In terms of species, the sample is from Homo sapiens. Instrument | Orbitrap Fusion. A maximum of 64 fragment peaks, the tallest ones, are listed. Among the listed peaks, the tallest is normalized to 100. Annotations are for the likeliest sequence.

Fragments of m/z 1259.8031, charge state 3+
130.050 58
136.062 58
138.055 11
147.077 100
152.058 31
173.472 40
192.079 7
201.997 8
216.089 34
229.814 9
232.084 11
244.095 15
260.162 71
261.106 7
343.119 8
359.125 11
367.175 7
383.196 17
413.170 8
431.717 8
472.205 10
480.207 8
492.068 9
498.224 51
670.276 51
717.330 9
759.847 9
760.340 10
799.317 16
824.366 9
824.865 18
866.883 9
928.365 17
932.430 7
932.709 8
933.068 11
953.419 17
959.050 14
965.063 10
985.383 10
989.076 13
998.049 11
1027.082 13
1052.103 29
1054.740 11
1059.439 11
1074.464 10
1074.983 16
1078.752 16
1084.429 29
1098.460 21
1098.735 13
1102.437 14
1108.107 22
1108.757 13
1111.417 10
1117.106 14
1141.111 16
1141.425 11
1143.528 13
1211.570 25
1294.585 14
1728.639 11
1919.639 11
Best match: not identified
Measured neutral mass: 3776.387 Da